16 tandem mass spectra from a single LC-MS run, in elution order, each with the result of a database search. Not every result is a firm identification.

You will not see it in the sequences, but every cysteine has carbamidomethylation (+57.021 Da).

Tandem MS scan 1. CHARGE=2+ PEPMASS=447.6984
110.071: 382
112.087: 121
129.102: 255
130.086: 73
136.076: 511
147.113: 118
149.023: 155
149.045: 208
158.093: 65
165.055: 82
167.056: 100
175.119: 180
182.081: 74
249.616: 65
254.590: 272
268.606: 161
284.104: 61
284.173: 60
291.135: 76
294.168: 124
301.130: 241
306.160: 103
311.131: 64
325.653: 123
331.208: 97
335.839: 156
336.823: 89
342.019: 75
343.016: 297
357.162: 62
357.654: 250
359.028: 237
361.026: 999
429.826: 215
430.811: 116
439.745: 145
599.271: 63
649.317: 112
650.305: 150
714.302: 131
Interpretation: RHM[+15.9949]GTNY, probability 0.65; alternatively another sequence or form, probability 0.35
Peak identities: 182.081 = y(1), 294.168 = b(2), 249.616 = b(4)^2, 599.271 = b(5), 357.162 = b(6)^2, 291.135 = b(5)-H2O^2, 649.317 = b(6)-CH4SO, 110.071 = imm. H, 112.087 = imm. R-NH3, 136.076 = imm. Y

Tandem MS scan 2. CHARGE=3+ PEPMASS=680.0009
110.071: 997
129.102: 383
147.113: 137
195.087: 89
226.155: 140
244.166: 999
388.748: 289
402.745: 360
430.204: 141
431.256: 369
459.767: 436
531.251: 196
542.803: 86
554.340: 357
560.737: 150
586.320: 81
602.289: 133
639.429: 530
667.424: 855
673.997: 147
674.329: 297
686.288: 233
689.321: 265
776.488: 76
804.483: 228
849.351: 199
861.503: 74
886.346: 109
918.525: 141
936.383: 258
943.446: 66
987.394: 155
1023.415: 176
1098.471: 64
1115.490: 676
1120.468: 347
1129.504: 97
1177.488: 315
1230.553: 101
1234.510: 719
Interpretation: RVLGQLHGGPSSCSATGTN[-17.0265]R, probability 0.70; alternatively another sequence or form, probability 0.30
Peak identities: 430.204 = y(4), 531.251 = y(5), 602.289 = y(6), 689.321 = y(7), 849.351 = y(8), 936.383 = y(9), 1023.415 = y(10), 1120.468 = y(11), 560.737 = y(11)^2, 1177.488 = y(12), 1234.510 = y(13), 686.288 = y(14)^2, 554.340 = b(5), 667.424 = b(6), 804.483 = b(7), 402.745 = b(7)^2, 861.503 = b(8), 431.256 = b(8)^2, 918.525 = b(9), 459.767 = b(9)^2, 542.803 = b(11)-H2O^2, 586.320 = b(12)-H2O^2, 639.429 = a(6), 776.488 = a(7), 673.997 = prec-H2O^3, 674.329 = prec-NH3^3, 195.087 = internal-HG, 110.071 = imm. H

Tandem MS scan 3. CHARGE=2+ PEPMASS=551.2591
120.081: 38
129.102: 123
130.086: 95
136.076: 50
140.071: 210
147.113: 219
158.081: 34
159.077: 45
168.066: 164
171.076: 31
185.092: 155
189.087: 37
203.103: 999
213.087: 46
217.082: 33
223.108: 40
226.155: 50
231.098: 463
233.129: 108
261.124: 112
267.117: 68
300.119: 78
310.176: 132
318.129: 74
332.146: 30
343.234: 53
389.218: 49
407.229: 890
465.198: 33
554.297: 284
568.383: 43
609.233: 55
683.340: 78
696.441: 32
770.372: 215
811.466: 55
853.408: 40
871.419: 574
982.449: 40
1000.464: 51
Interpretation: TETSEFPYK, probability 0.99
Peak identities: 147.113 = y(1), 310.176 = y(2), 407.229 = y(3), 554.297 = y(4), 683.340 = y(5), 770.372 = y(6), 871.419 = y(7), 1000.464 = y(8), 231.098 = b(2), 332.146 = b(3), 129.102 = y(1)-H2O, 130.086 = y(1)-NH3, 389.218 = y(3)-H2O, 853.408 = y(7)-H2O, 982.449 = y(8)-H2O, 213.087 = b(2)-H2O, 203.103 = a(2), 171.076 = internal-TS-H2O, 189.087 = internal-TS, 217.082 = internal-SE, 233.129 = internal-PY-CO, 261.124 = internal-PY, 300.119 = internal-ETS-H2O, 318.129 = internal-ETS, 465.198 = internal-TSEF, 120.081 = imm. F, 136.076 = imm. Y

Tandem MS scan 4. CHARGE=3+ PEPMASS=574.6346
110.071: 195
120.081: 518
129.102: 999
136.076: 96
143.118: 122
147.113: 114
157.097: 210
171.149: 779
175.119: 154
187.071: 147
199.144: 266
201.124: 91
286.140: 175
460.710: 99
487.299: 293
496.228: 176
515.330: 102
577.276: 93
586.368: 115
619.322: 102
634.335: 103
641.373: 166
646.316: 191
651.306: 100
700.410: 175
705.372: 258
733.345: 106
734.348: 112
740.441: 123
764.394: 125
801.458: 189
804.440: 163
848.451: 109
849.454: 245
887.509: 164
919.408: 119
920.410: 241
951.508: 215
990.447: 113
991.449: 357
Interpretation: VVEGTN[+0.9840]GLFVAM[+15.9949]PSRK, probability 0.80; alternatively another sequence or form, probability 0.20
Peak identities: 147.113 = y(1), 487.299 = y(4), 634.335 = y(5), 705.372 = y(6), 804.440 = y(7), 951.508 = y(8), 199.144 = b(2), 129.102 = y(1)-H2O, 641.373 = y(6)-CH4SO, 740.441 = y(7)-CH4SO, 887.509 = y(8)-CH4SO, 171.149 = a(2), 286.140 = internal-VEG, 120.081 = imm. F

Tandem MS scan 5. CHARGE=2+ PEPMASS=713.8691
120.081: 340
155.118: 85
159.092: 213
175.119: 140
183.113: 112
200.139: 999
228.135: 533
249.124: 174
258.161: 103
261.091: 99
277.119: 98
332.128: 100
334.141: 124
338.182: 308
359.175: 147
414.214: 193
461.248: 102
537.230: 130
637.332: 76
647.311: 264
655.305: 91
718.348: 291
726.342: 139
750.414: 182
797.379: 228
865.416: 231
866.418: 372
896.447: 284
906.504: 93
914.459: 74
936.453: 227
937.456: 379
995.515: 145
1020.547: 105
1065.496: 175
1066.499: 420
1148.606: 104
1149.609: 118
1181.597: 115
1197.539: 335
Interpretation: FEGANGVILADYR via the M+2 peak, probability 0.99
Peak identities: 175.119 = y(1), 338.182 = y(2), 637.332 = y(5), 750.414 = y(6), 906.504 = y(8), 1020.547 = y(9), 1148.606 = y(11), 277.119 = b(2), 334.141 = b(3), 249.124 = a(2), 120.081 = imm. F, 1149.609 = y(11) 13C

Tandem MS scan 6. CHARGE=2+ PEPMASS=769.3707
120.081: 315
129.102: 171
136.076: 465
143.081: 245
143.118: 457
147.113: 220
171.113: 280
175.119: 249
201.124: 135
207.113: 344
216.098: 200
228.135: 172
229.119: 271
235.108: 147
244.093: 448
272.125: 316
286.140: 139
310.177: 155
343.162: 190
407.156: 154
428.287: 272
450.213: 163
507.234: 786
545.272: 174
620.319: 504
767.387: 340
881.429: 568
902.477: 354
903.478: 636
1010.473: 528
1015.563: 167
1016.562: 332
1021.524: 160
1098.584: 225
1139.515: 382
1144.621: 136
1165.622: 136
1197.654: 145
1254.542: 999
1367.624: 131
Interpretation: unknown

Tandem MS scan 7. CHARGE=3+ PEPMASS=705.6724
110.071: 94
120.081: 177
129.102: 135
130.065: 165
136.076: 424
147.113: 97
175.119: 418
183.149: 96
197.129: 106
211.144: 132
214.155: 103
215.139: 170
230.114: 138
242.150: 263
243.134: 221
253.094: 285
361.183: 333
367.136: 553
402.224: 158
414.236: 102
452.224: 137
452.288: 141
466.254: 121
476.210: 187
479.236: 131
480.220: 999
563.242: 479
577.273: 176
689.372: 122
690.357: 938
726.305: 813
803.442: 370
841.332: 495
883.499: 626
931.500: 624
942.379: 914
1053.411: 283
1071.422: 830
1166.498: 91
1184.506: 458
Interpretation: N[+0.9840]HNIPLLQIETDYSDADR, probability 0.90; alternatively NHN[+0.9840]IPLLQIETDYSDADR, probability 0.05
Positional isomers that this scan does not fully resolve.
Peak identities for the leading candidate: 175.119 = y(1), 361.183 = y(3), 476.210 = y(4), 563.242 = y(5), 726.305 = y(6), 841.332 = y(7), 942.379 = y(8), 1071.422 = y(9), 1184.506 = y(10), 253.094 = b(2), 367.136 = b(3), 480.220 = b(4), 577.273 = b(5), 690.357 = b(6), 803.442 = b(7), 402.224 = b(7)^2, 931.500 = b(8), 466.254 = b(8)^2, 1053.411 = y(9)-H2O, 1166.498 = y(10)-H2O, 452.224 = a(4), 183.149 = internal-IP-CO, 211.144 = internal-IP, 214.155 = internal-LQ-CO, 215.139 = internal-IE-CO, 242.150 = internal-LQ, 243.134 = internal-IE, 452.288 = internal-PLLQ, 110.071 = imm. H, 136.076 = imm. Y

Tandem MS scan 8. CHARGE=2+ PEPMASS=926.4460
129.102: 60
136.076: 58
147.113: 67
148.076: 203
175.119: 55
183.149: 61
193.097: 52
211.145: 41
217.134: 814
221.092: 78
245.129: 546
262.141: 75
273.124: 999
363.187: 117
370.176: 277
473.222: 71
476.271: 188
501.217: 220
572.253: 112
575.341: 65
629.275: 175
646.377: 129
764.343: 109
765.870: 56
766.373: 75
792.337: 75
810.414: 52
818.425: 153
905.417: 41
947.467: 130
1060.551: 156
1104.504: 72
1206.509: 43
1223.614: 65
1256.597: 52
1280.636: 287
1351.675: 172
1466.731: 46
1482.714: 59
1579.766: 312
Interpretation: unidentified

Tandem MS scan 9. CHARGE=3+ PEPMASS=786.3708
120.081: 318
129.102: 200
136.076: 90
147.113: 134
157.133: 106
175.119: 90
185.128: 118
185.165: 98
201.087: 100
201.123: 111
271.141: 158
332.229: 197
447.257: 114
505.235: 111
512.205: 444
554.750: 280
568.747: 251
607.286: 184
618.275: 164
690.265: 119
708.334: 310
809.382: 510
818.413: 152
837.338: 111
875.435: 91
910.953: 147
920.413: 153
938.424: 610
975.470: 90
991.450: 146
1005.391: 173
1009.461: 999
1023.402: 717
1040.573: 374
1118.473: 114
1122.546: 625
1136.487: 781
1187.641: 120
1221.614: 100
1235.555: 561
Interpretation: CPFFHFADIVLAETTCDGKK via the M+1 peak, probability 0.90
Peak identities: 147.113 = y(1), 332.229 = y(3), 447.257 = y(4), 607.286 = y(5), 708.334 = y(6), 809.382 = y(7), 938.424 = y(8), 1009.461 = y(9), 505.235 = y(9)^2, 1122.546 = y(10), 1221.614 = y(11), 129.102 = y(1)-H2O, 920.413 = y(8)-H2O, 991.450 = y(9)-H2O, 157.133 = internal-LA-CO, 185.128 = internal-LA, 201.087 = internal-AE, 120.081 = imm. F

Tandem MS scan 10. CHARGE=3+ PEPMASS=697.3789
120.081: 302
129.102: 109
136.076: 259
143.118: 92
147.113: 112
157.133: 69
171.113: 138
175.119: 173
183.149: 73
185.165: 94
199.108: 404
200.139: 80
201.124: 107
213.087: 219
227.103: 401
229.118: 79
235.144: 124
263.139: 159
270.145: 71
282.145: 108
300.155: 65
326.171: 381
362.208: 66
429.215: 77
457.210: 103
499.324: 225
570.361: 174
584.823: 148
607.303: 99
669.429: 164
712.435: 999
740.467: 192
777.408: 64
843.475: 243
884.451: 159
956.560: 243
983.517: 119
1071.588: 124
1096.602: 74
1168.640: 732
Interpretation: VYVANGVSCVDALAVAPLAAK via the M+2 peak, probability 0.90
Peak identities: 147.113 = y(1), 499.324 = y(5), 570.361 = y(6), 669.429 = y(7), 740.467 = y(8), 263.139 = b(2), 362.208 = b(3), 129.102 = y(1)-H2O, 200.139 = y(2)-H2O, 201.124 = y(2)-NH3, 235.144 = a(2), 300.155 = internal-DAL, 136.076 = imm. Y

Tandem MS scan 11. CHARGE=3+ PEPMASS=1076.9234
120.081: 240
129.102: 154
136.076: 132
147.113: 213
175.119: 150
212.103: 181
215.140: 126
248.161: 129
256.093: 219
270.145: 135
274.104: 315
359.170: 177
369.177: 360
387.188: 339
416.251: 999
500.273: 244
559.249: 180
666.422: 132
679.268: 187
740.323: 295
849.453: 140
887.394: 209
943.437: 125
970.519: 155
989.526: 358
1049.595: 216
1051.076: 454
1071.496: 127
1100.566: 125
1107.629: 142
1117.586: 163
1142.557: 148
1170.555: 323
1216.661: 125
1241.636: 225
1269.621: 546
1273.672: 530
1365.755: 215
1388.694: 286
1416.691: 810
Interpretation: N[+0.9840]GTIIIDSSLIPIQVQRPDVQTFYIPATK, probability 0.90
Peak identities: 147.113 = y(1), 248.161 = y(2), 416.251 = y(4), 1051.076 = y(18)^2, 1107.629 = y(19)^2, 274.104 = b(3), 387.188 = b(4), 500.273 = b(5), 129.102 = y(1)-H2O, 256.093 = b(3)-H2O, 369.177 = b(4)-H2O, 270.145 = internal-PAT, 120.081 = imm. F, 136.076 = imm. Y

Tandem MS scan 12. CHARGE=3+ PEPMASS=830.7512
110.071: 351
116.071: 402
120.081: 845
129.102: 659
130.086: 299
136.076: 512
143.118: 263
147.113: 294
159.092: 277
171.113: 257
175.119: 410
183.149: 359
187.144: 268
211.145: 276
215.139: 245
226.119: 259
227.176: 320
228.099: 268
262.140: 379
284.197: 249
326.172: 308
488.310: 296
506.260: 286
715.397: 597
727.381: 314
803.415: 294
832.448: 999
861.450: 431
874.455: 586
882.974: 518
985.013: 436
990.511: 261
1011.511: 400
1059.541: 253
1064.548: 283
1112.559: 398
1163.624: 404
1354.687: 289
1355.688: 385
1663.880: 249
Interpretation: GASGTM[+15.9949]GFTPIVELTHAAEDLLDK via the M+1 peak, probability 0.99
Peak identities: 147.113 = y(1), 262.140 = y(2), 488.310 = y(4), 803.415 = y(7), 874.455 = y(8), 1011.511 = y(9), 506.260 = y(9)^2, 1112.559 = y(10), 1354.687 = y(12), 727.381 = y(13)^2, 1663.880 = y(15), 832.448 = y(15)^2, 882.974 = y(16)^2, 985.013 = y(18)^2, 129.102 = y(1)-H2O, 130.086 = y(1)-NH3, 183.149 = internal-PI-CO, 187.144 = internal-LT-CO, 211.145 = internal-PI, 215.139 = internal-LT, 227.176 = internal-LL, 110.071 = imm. H, 120.081 = imm. F, 1355.688 = y(12) 13C

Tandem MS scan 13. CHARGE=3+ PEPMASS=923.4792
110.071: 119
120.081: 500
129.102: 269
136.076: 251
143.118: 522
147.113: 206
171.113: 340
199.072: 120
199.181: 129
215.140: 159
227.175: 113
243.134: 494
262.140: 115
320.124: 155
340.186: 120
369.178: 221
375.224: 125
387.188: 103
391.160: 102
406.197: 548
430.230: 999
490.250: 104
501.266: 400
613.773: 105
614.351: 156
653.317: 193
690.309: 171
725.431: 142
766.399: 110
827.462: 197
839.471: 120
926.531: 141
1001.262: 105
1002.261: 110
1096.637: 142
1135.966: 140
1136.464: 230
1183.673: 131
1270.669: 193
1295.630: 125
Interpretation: IEYM[+15.9949]PESYNVASLASGLVNVLAPGEK via the M+1 peak, probability 0.80; alternatively IEYM[+15.9949]PESYN[+0.9840]VASLASGLVNVLAPGEK, probability 0.05
Either deamidation, or the instrument picked a heavier isotope.
Peak identities for the leading candidate: 147.113 = y(1), 430.230 = y(4), 501.266 = y(5), 614.351 = y(6), 827.462 = y(8), 926.531 = y(9), 1096.637 = y(11), 1183.673 = y(12), 243.134 = b(2), 406.197 = b(3), 129.102 = y(1)-H2O, 215.140 = a(2), 143.118 = internal-VA-CO, 171.113 = internal-VA, 690.309 = internal-PESYNV, 136.076 = imm. Y

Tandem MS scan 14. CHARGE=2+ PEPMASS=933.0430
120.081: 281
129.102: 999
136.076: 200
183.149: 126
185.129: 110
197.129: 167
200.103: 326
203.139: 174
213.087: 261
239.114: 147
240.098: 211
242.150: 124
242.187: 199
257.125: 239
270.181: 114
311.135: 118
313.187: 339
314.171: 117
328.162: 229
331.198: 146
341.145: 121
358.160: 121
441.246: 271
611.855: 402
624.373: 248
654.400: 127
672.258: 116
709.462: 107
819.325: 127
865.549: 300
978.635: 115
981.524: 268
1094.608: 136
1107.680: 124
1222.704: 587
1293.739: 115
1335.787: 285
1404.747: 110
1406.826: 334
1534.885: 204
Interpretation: IKPLGSLGVLEDIAQQLA, probability 0.99
Peak identities: 203.139 = y(2), 331.198 = y(3), 242.187 = b(2), 709.462 = b(7), 865.549 = b(9), 978.635 = b(10), 1107.680 = b(11), 1222.704 = b(12), 611.855 = b(12)^2, 1335.787 = b(13), 1406.826 = b(14), 1534.885 = b(15), 185.129 = y(2)-H2O, 313.187 = y(3)-H2O, 314.171 = y(3)-NH3, 441.246 = y(4)-H2O, 270.181 = internal-LGV, 328.162 = internal-AQQ, 358.160 = internal-LED

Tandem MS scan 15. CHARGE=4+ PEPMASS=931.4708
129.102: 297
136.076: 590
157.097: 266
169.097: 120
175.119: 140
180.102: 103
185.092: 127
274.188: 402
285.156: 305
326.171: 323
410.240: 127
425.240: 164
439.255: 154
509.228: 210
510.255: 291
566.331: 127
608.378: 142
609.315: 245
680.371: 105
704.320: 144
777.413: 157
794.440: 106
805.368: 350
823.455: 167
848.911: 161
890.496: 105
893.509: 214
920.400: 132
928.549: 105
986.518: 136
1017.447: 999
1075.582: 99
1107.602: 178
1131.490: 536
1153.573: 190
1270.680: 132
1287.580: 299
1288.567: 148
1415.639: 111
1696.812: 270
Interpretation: GVQPLLDAVVDYM[+15.9949]PSPLDVPAIQGVNPDTGEEDVR via the M+1 peak, probability 0.85; alternatively another sequence or form, probability 0.15
Peak identities: 175.119 = y(1), 274.188 = y(2), 704.320 = y(6), 805.368 = y(7), 920.400 = y(8), 1017.447 = y(9), 509.228 = y(9)^2, 1131.490 = y(10), 1287.580 = y(12), 1415.639 = y(13), 1696.812 = y(16), 848.911 = y(16)^2, 157.097 = b(2), 285.156 = b(3), 608.378 = b(6), 794.440 = b(8), 893.509 = b(9), 1107.602 = b(11), 777.413 = b(8)-NH3, 129.102 = a(2), 169.097 = internal-PA, 185.092 = internal-PS, 326.171 = internal-PLD, 410.240 = internal-PAIQ, 425.240 = internal-PLDV, 439.255 = internal-PLLD, 510.255 = internal-PSPLD, 566.331 = internal-PAIQGV, 136.076 = imm. Y

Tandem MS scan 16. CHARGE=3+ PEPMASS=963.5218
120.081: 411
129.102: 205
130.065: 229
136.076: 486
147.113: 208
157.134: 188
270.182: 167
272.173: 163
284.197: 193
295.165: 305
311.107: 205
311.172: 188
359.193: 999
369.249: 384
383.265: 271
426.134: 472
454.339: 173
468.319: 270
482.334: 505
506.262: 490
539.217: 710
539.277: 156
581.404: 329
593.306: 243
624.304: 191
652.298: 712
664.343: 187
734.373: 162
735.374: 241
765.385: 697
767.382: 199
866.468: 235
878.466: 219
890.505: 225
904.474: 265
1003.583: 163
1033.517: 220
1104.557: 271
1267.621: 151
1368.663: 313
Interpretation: LGIVVVPM[+15.9949]PVNIDGVTYAEGIDIFPDK via the M+1 peak, probability 0.85; alternatively LGIVVVPM[+15.9949]PVN[+0.9840]IDGVTYAEGIDIFPDK, probability 0.05
Either deamidation, or the instrument picked a heavier isotope.
Peak identities for the leading candidate: 147.113 = y(1), 359.193 = y(3), 506.262 = y(4), 734.373 = y(6), 904.474 = y(8), 1033.517 = y(9), 1104.557 = y(10), 1267.621 = y(11), 1368.663 = y(12), 284.197 = b(3), 383.265 = b(4), 482.334 = b(5), 581.404 = b(6), 129.102 = y(1)-H2O, 454.339 = a(5), 270.182 = internal-GIV, 311.172 = internal-PVN, 369.249 = internal-GIVV, 120.081 = imm. F, 136.076 = imm. Y, 735.374 = y(6) 13C

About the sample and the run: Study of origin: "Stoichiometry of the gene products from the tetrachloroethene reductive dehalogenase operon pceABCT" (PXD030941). The sample was prepared from Dehalobacter restrictus. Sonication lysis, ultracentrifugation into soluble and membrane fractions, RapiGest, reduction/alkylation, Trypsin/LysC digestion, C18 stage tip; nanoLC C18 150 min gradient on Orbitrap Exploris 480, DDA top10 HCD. Proteins were cut into peptides with trypsin. The measurements used Orbitrap Exploris 480 as the mass spectrometer and HCD for fragmentation.